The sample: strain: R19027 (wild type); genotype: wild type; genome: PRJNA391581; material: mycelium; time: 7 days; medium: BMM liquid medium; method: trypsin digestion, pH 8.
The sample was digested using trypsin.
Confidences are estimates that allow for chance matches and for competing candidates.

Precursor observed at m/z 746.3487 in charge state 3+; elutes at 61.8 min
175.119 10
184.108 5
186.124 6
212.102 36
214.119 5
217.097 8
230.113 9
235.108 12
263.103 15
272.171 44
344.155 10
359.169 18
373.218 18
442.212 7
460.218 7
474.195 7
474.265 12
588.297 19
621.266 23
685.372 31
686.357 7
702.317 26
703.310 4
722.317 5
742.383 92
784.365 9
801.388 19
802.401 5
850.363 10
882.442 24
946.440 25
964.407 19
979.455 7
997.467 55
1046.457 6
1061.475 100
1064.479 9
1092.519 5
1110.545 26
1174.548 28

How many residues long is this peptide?
Length: 20 residues.

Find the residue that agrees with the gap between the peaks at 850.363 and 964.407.
Subtraction gives 114.044, which matches the residue mass of asparagine (N) (114.043).

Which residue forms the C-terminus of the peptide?
R, arginine.

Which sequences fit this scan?
FDPNFTQNVIDGM(+15.99)GPNTTPR (very strong)

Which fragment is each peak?
175.119: y_1
184.108: int(PN-CO)
186.124: int(NV-CO)
212.102: int(PN)
214.119: int(NV)
230.113: int(TQ)
235.108: a_2
263.103: b_2
272.171: y_2
344.155: int(TQN)
359.169: int(PNF)
373.218: y_3
460.218: int(PNFT)
474.195: b_4
474.265: y_4
621.266: b_5
685.372: y_6
702.317: int(PNFTQN)
722.317: b_6
742.383: y_7
850.363: b_7
882.442: y_9-CH4SO
946.440: y_9
964.407: b_8
979.455: y_18-NH3^2+
997.467: y_10-CH4SO
1046.457: b_9-NH3
1061.475: y_10
1110.545: y_11-CH4SO
1174.548: y_11

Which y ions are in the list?
y1, y2, y3, y4, y6, y7, y9, y10 and y11.

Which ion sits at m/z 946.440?
Peak m/z 946.440 -> y_9: the last 9 residues (GMGPNTTPR), charge 1+.

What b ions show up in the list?
b2, b4, b5, b6, b7 and b8.